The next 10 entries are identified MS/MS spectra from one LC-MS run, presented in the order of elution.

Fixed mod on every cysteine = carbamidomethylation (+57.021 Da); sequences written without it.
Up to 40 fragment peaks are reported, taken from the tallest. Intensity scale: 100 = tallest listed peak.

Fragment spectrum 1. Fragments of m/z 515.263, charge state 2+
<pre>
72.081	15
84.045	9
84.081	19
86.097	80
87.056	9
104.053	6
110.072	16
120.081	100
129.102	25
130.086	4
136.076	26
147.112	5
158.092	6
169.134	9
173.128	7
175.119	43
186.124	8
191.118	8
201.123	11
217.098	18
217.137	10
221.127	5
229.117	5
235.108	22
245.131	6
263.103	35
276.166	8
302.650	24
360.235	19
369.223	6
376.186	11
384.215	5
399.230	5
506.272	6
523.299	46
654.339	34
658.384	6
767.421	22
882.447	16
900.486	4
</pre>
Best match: FDLMYGKR
Reliability: 99%
Modifications: none; Share of listed intensity explained: 75%; Cleavages seen: 6 of 7; Measured neutral mass: 1028.511 Da
Peaks accounted for: 84.081 is Imm-K-NH3, 86.097 is Imm-L/I, 104.053 is Imm-M, 120.081 is Imm-F, 136.076 is Imm-Y, 158.092 is y1-NH3+, 175.119 is y1+, 186.124 is int. GK, 201.123 is int. DL-CO, 217.137 is int. LM-CO, 229.117 is int. DL, 235.108 is a2+, 245.131 is int. LM, 263.103 is b2+, 360.235 is y3+, 376.186 is b3+, 384.215 is y6++, 506.272 is y4-NH3+, 523.299 is y4+, 654.339 is y5+, 767.421 is y6+, 882.447 is y7+

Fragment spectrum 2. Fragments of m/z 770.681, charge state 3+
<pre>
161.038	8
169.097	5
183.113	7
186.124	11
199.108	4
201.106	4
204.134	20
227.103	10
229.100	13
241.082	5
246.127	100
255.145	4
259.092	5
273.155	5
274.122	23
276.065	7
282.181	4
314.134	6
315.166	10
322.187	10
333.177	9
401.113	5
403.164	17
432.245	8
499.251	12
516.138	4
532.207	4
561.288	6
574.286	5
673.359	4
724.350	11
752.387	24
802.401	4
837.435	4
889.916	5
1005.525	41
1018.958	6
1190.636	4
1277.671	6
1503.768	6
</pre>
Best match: CLEECDPESGKPAIYEVEGK
Reliability: 99%
Modifications: only the fixed ones; Share of listed intensity explained: 88%; Cleavages seen: 13 of 19; Measured neutral mass: 2309.021 Da
Peaks accounted for: 169.097 is int. PA, 186.124 is y2-H2O+, 199.108 is int. PE-CO, 204.134 is y2+, 227.103 is int. PE, 241.082 is int. EE-H2O, 246.127 is a2+, 255.145 is int. SGK-H2O, 259.092 is int. EE, 273.155 is int. SGK, 274.122 is b2+, 276.065 is int. CD, 282.181 is int. PAI, 314.134 is int. PES, 315.166 is y3-H2O+, 333.177 is y3+, 403.164 is b3+, 432.245 is y4+, 499.251 is int. PESGK, 532.207 is b4+, 561.288 is y5+, 574.286 is int. PAIYE, 673.359 is int. PAIYEV, 724.350 is y6+, 752.387 is y14++, 837.435 is y7+, 889.916 is y16++, 1005.525 is y9+, 1018.958 is y18++, 1190.636 is y11+, 1277.671 is y12+, 1503.768 is y14+

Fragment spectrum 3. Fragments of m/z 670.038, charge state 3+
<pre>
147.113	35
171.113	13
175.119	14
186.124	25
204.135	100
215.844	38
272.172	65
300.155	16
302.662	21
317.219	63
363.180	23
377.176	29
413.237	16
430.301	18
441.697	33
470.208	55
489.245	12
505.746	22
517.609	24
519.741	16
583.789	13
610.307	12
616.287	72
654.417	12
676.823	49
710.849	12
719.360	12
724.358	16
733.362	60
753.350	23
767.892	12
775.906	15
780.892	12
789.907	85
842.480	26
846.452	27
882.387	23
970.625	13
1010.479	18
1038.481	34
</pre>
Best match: RLCADHEGVKADILILGK
Reliability: 99%
Modifications: only the fixed ones; Share of listed intensity explained: 74%; Cleavages seen: 12 of 17; Measured neutral mass: 2007.092 Da
Peaks accounted for: 147.113 is y1+, 171.113 is int. LG, 186.124 is y2-H2O+, 204.135 is y2+, 300.155 is int. ADI, 317.219 is y3+, 377.176 is b6++, 413.237 is int. ADIL, 430.301 is y4+, 441.697 is b7++, 470.208 is b8++, 519.741 is b9++, 583.789 is b10++, 610.307 is b11-H2O++, 616.287 is b5+, 676.823 is b12++, 724.358 is b13-H2O++, 733.362 is b13++, 753.350 is b6+, 780.892 is b14-H2O++, 789.907 is b14++, 846.452 is b15++, 882.387 is b7+, 970.625 is y9+, 1010.479 is a9+, 1038.481 is b9+

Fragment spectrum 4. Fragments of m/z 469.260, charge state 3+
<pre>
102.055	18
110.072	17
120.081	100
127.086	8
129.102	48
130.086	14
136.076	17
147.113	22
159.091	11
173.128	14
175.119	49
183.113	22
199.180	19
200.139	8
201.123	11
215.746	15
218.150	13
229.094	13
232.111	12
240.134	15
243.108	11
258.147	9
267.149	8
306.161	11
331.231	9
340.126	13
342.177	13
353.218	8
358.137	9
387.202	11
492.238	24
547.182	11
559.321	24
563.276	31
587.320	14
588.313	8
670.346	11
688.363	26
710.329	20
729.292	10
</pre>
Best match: EKISFLENNLAK
Reliability: 99%
Modifications: none; Share of listed intensity explained: 53%; Cleavages seen: 6 of 11; Measured neutral mass: 1404.758 Da
Peaks accounted for: 102.055 is a1+, 120.081 is Imm-F, 129.102 is y1-H2O+, 130.086 is y1-NH3+, 147.113 is y1+, 200.139 is y2-H2O+, 201.123 is y2-NH3+, 218.150 is y2+, 229.094 is int. NN, 240.134 is b2-H2O+, 258.147 is b2+, 331.231 is y3+, 340.126 is int. ENN-H2O, 342.177 is int. NNL, 353.218 is b3-H2O+, 358.137 is int. ENN, 559.321 is y5+, 587.320 is b5-H2O+, 688.363 is y6+

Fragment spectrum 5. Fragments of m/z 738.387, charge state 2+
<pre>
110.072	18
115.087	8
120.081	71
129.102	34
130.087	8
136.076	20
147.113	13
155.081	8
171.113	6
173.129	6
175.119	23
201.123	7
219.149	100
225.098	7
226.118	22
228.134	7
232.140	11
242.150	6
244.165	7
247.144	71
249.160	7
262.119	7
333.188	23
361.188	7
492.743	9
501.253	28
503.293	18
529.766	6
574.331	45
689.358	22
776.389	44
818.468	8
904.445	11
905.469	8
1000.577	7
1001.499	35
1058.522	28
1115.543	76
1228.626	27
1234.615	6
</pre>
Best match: FVIGGPQSDAGLTGR isolated at M+1
Reliability: 90%
Modifications: none; Share of listed intensity explained: 80%; Cleavages seen: 12 of 14; Measured neutral mass: 1474.759 Da (M+1 peak)
Peaks accounted for: 120.081 is Imm-F, 155.081 is int. GP, 171.113 is int. IG, 175.119 is y1+, 219.149 is a2+, 226.118 is int. PQ, 228.134 is int. IGG, 232.140 is y2+, 242.150 is int. AGL, 247.144 is b2+, 333.188 is y3+, 492.743 is y10-NH3++, 501.253 is y10++, 503.293 is y5+, 529.766 is y11++, 574.331 is y6+, 689.358 is y7+, 776.389 is y8+, 904.445 is y9+, 1001.499 is y10+, 1058.522 is y11+, 1115.543 is y12+, 1228.626 is y13+

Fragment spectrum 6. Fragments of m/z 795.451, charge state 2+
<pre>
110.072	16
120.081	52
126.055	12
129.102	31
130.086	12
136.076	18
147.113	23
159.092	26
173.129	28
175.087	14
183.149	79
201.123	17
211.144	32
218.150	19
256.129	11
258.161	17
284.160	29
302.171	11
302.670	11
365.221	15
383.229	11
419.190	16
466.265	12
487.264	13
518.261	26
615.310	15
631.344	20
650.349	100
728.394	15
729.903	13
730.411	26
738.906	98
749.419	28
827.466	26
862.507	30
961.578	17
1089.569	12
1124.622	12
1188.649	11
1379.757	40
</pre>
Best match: LPPGTYVIVPSTFAK
Reliability: 99%
Modifications: none; Share of listed intensity explained: 77%; Cleavages seen: 11 of 14; Measured neutral mass: 1588.887 Da
Peaks accounted for: 120.081 is Imm-F, 129.102 is y1-H2O+, 130.086 is y1-NH3+, 136.076 is Imm-Y, 147.113 is y1+, 183.149 is a2+, 201.123 is y2-NH3+, 211.144 is b2+, 218.150 is y2+, 256.129 is int. PGT, 284.160 is int. VPS, 365.221 is b4+, 419.190 is int. PGTY, 466.265 is b5+, 518.261 is int. PGTYV, 615.310 is int. PPGTYV, 631.344 is int. PGTYVI, 650.349 is y6+, 728.394 is b7+, 729.903 is y14-H2O++, 738.906 is y14++, 749.419 is y7+, 862.507 is y8+, 961.578 is y9+, 1124.622 is b11+, 1379.757 is y13+

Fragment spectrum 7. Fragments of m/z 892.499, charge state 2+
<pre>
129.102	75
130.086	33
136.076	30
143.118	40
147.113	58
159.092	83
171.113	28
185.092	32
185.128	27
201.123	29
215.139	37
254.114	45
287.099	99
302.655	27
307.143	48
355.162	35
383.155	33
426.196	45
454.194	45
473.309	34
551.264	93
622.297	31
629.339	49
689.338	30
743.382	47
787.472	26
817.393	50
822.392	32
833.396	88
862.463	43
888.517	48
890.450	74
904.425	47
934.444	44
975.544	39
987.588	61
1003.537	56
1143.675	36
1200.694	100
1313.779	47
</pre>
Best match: GNDLALGGVVTSNINVIK
Reliability: 99%
Modifications: none; Share of listed intensity explained: 36%; Cleavages seen: 9 of 17; Measured neutral mass: 1782.983 Da
Peaks accounted for: 129.102 is y1-H2O+, 130.086 is y1-NH3+, 147.113 is y1+, 287.099 is b3+, 383.155 is b4-NH3+, 454.194 is b5-NH3+, 473.309 is y4+, 787.472 is y7+, 888.517 is y8+, 987.588 is y9+, 1143.675 is y11+, 1200.694 is y12+, 1313.779 is y13+

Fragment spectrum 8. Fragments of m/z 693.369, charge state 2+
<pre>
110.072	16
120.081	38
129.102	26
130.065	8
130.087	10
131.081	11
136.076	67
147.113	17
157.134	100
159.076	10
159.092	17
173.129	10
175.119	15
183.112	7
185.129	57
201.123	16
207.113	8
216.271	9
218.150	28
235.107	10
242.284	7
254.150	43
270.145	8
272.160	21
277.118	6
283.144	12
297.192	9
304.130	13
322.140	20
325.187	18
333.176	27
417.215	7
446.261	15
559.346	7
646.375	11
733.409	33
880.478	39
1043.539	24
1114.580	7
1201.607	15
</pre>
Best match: ALSAYFSSLIDAK
Reliability: 99%
Modifications: none; Share of listed intensity explained: 84%; Cleavages seen: 11 of 12; Measured neutral mass: 1384.723 Da
Peaks accounted for: 120.081 is Imm-F, 129.102 is y1-H2O+, 130.087 is y1-NH3+, 131.081 is int. SA-CO, 136.076 is Imm-Y, 147.113 is y1+, 157.134 is a2+, 159.076 is int. SA, 185.129 is b2+, 201.123 is y2-NH3+, 207.113 is int. AY-CO, 218.150 is y2+, 235.107 is int. AY, 254.150 is b3-H2O+, 272.160 is b3+, 304.130 is int. SAY-H2O, 322.140 is int. SAY, 325.187 is b4-H2O+, 333.176 is y3+, 446.261 is y4+, 559.346 is y5+, 646.375 is y6+, 733.409 is y7+, 880.478 is y8+, 1043.539 is y9+, 1114.580 is y10+, 1201.607 is y11+

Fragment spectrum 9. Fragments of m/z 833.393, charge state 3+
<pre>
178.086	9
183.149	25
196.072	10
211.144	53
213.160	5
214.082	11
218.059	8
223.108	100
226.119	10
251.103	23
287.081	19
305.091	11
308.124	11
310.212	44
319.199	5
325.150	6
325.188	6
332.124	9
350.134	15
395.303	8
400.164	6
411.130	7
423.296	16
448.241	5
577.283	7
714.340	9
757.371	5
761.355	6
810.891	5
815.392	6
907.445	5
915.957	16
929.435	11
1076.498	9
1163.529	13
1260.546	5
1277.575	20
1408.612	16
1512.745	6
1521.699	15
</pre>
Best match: SYGCSIPLVLMNSFNTHEETAK
Reliability: 99%
Modifications: only the fixed ones; Share of listed intensity explained: 81%; Cleavages seen: 15 of 21; Measured neutral mass: 2497.157 Da
Peaks accounted for: 183.149 is int. IP-CO, 211.144 is int. IP, 213.160 is int. LV, 218.059 is int. GC, 223.108 is a2+, 251.103 is b2+, 287.081 is int. GCS-H2O, 305.091 is int. GCS, 308.124 is b3+, 310.212 is int. PLV, 319.199 is y3+, 423.296 is int. IPLV, 448.241 is y4+, 577.283 is y5+, 714.340 is y6+, 761.355 is y13++, 810.891 is y14++, 815.392 is y7+, 907.445 is y16-NH3++, 915.957 is y16++, 929.435 is y8+, 1076.498 is y9+, 1163.529 is y10+, 1260.546 is y11-NH3+, 1277.575 is y11+, 1408.612 is y12+, 1521.699 is y13+

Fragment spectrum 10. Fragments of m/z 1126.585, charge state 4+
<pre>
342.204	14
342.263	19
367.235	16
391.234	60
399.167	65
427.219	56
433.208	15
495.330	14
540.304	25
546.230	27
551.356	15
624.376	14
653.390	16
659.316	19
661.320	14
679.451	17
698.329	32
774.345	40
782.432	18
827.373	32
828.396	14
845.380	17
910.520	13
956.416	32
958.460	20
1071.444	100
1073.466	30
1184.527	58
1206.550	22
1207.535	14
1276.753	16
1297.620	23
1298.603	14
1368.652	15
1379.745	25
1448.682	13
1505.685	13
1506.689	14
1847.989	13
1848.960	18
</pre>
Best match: EGIPWDFIDFGLDLQPTIDLIEKPVGILALLDEECFFPK
Reliability: 90%
Modifications: only the fixed ones; Share of listed intensity explained: 72%; Cleavages seen: 11 of 38; Measured neutral mass: 4502.311 Da
Peaks accounted for: 342.204 is int. LDL, 367.235 is int. PVGI, 391.234 is y3+, 399.167 is int. PWD, 427.219 is int. PTID, 433.208 is int. IDFG, 540.304 is int. PTIDL, 546.230 is int. PWDF, 551.356 is int. PVGILA, 653.390 is int. PTIDLI, 659.316 is int. PWDFI, 698.329 is y5+, 774.345 is int. PWDFID, 827.373 is y6+, 845.380 is b7+, 956.416 is y7+, 958.460 is b8+, 1071.444 is y8+, 1184.527 is y9+, 1297.620 is y10+, 1368.652 is y11+, 1505.685 is b13+, 1506.689 is b13+ isotope

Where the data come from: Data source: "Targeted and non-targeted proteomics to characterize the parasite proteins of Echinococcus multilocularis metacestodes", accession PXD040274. Species of origin: Echinococcus multilocularis. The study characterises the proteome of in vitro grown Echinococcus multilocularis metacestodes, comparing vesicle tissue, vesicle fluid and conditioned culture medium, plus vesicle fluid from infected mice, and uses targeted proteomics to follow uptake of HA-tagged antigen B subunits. Sample details: material: metacestode vesicle tissue; method: nanoLC C18, Q Exactive, data-dependent label-free. Digestion of the proteins employed trypsin. Fragmentation method: HCD.